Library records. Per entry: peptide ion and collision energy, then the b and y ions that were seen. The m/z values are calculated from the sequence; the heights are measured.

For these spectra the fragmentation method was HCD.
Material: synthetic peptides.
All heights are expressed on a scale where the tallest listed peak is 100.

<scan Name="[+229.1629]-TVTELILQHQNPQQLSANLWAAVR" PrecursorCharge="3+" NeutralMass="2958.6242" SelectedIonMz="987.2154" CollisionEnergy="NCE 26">
<MZ>632.88 696.91 753.93 916.98 930.51 987.54 1127.69 1453.79</MZ>
<intensity>1 3 6 2 1 100 1 2</intensity>
<label>"b9++" "b10++" "b11++" "y16++" "b14++" "y9+" "b8+" "y13+"</label>
</scan>

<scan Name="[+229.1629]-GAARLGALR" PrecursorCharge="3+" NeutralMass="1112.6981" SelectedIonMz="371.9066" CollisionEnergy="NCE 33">
<MZ>175.12 287.19 288.20 293.19 358.23 359.24 378.24 378.75 413.76 414.26 416.26 429.27 470.30 529.35 755.47</MZ>
<intensity>100 10 16 39 42 16 13 10 77 32 97 35 35 48 3</intensity>
<label>"y1+" "b1+" "y2+" "b4++" "b2+" "y3+" "b6++" "y7++" "b7++" "y8++" "y4+" "b3+" "b8++" "y5+" "b6+"</label>
</scan>

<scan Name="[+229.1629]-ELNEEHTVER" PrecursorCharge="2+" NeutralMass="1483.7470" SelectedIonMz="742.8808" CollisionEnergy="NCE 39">
<MZ>175.12 304.16 359.21 403.23 472.30 491.25 504.28 541.77 586.34 641.34 655.82 715.38 770.38 844.42 899.42 981.48 1013.46 1082.53 1126.55 1310.64</MZ>
<intensity>100 16 75 11 20 43 19 48 22 54 16 42 31 84 11 17 20 19 25 13</intensity>
<label>"y1+" "y2+" "b1+" "y3+" "b2+" "b6++" "y4+" "b7++" "b3+" "y5+" "b9++" "b4+" "y6+" "b5+" "y7+" "b6+" "y8+" "b7+" "y9+" "b9+"</label>
</scan>

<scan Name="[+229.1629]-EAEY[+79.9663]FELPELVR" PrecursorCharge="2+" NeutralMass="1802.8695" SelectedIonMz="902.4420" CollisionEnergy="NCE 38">
<MZ>175.12 274.19 359.21 387.27 430.25 559.29 613.37 726.45 802.32 855.49 949.39 1002.56 1078.43 1191.52 1245.59 1374.63 1417.61 1445.67</MZ>
<intensity>100 13 68 41 33 43 61 50 31 8 17 15 57 43 10 6 9 18</intensity>
<label>"y1+" "y2+" "b1+" "y3+" "b2+" "b3+" "y5+" "y6+" "b4+" "y7+" "b5+" "y8+" "b6+" "b7+" "y9+" "y10+" "b9+" "y11+"</label>
</scan>

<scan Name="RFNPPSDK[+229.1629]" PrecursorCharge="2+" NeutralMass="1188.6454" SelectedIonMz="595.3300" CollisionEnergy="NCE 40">
<MZ>304.18 338.20 376.28 386.72 418.22 491.30 578.33 675.39 772.44 814.38 886.48</MZ>
<intensity>14 22 100 40 50 11 21 56 70 69 12</intensity>
<label>"b2+" "y4++" "y1+" "y5++" "b3+" "y2+" "y3+" "y4+" "y5+" "b7+" "y6+"</label>
</scan>

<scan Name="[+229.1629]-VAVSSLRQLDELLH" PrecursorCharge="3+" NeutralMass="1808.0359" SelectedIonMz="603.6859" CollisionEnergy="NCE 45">
<MZ>156.08 269.16 329.24 400.28 471.80 499.34 535.83 586.38 592.37 649.89 673.41 714.41 770.95 786.49 1298.76</MZ>
<intensity>100 7 14 15 8 9 2 6 4 60 8 22 4 4 3</intensity>
<label>"y1+" "y2+" "b1+" "b2+" "b7++" "b3+" "b8++" "b4+" "b9++" "b10++" "b5+" "b11++" "b12++" "b6+" "b10+"</label>
</scan>

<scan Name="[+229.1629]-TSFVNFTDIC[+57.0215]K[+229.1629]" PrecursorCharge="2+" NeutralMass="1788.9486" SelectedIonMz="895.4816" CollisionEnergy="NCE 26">
<MZ>331.22 376.28 418.25 536.31 565.32 649.39 664.39 764.42 778.43 865.47 925.50 1012.53 1026.55 1126.58 1141.57 1225.64 1254.66 1372.71 1414.69 1459.75</MZ>
<intensity>30 26 19 38 34 100 49 18 26 31 23 25 11 46 76 20 17 12 9 20</intensity>
<label>"b1+" "y1+" "b2+" "y2+" "b3+" "y3+" "b4+" "y4+" "b5+" "y5+" "b6+" "y6+" "b7+" "y7+" "b8+" "y8+" "b9+" "y9+" "b10+" "y10+"</label>
</scan>

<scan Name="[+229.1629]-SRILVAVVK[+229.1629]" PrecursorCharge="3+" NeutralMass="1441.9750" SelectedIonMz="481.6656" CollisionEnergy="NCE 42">
<MZ>237.16 293.70 350.24 376.28 399.77 435.29 473.30 475.34 484.83 534.36 574.41 586.39 645.45 699.47 744.52 798.54 857.60 869.58 968.65 970.69 1067.71</MZ>
<intensity>41 8 20 100 20 43 8 75 22 6 28 3 44 7 10 9 3 22 12 1 2</intensity>
<label>"b2++" "b3++" "b4++" "y1+" "b5++" "b6++" "b2+" "y2+" "b7++" "b8++" "y3+" "b3+" "y4+" "b4+" "y5+" "b5+" "y6+" "b6+" "b7+" "y7+" "b8+"</label>
</scan>

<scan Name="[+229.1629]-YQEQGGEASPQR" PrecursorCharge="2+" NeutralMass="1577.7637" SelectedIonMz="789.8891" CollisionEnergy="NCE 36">
<MZ>175.12 393.23 400.23 487.26 521.29 558.30 650.33 778.39 801.38 892.44 929.44 1021.48 1058.49 1092.52 1179.55 1186.54</MZ>
<intensity>100 62 15 8 54 62 46 46 46 15 15 69 31 31 54 38</intensity>
<label>"y1+" "b1+" "y3+" "y4+" "b2+" "y5+" "b3+" "b4+" "y8+" "b6+" "y9+" "b7+" "y10+" "b8+" "b9+" "y11+"</label>
</scan>

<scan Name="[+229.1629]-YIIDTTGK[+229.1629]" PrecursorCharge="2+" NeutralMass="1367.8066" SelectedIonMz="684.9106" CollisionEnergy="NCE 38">
<MZ>376.28 393.23 433.30 506.32 534.34 619.40 635.39 734.43 750.42 835.48 863.50 936.52 976.59 993.55</MZ>
<intensity>15 100 29 57 21 20 57 48 31 8 28 5 17 2</intensity>
<label>"y1+" "b1+" "y2+" "b2+" "y3+" "b3+" "y4+" "b4+" "y5+" "b5+" "y6+" "b6+" "y7+" "b7+"</label>
</scan>

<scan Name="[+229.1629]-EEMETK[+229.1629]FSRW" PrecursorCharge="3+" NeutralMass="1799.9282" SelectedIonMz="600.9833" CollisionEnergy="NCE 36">
<MZ>205.10 359.21 361.20 448.23 476.78 488.26 527.31 591.83 603.83 619.30 657.35 677.36 720.88 721.87 748.34 849.39 1053.60 1182.65</MZ>
<intensity>16 32 8 8 8 60 28 8 100 36 32 36 56 60 52 12 8 8</intensity>
<label>"y1+" "b1+" "y2+" "y3+" "y5++" "b2+" "y6++" "y7++" "b6++" "b3+" "y8++" "b7++" "b8++" "y9++" "b4+" "b5+" "y6+" "y7+"</label>
</scan>

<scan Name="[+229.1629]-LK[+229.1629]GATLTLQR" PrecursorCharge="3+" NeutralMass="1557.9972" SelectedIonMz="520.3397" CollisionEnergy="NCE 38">
<MZ>175.12 303.18 343.25 350.76 379.27 414.79 416.26 465.31 517.31 521.85 572.38 608.88 628.92 630.39 692.95 731.44 802.48 859.50 929.62</MZ>
<intensity>62 4 15 11 7 20 5 44 9 56 100 40 23 8 26 9 4 15 2</intensity>
<label>"y1+" "y2+" "b1+" "b2++" "b3++" "b4++" "y3+" "b5++" "y4+" "b6++" "b7++" "y9++" "b8++" "y5+" "b9++" "y6+" "y7+" "y8+" "b5+"</label>
</scan>

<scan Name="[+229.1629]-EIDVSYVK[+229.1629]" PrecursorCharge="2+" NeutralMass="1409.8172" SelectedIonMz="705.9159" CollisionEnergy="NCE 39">
<MZ>359.21 376.28 472.30 475.34 587.32 638.41 686.39 725.44 773.42 824.51 936.49 939.53 1035.56 1052.62</MZ>
<intensity>82 72 20 29 100 16 24 29 24 21 12 12 8 8</intensity>
<label>"b1+" "y1+" "b2+" "y2+" "b3+" "y3+" "b4+" "y4+" "b5+" "y5+" "b6+" "y6+" "b7+" "y7+"</label>
</scan>

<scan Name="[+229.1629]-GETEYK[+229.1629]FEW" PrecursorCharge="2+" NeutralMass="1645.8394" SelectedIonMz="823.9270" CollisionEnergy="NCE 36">
<MZ>205.10 287.19 416.23 517.28 583.83 646.32 657.36 721.88 809.39 838.47 1001.53 1130.57 1231.62 1360.66</MZ>
<intensity>4 17 45 26 66 100 38 87 60 35 33 24 26 9</intensity>
<label>"y1+" "b1+" "b2+" "b3+" "b6++" "b4+" "b7++" "b8++" "b5+" "y4+" "y5+" "y6+" "y7+" "y8+"</label>
</scan>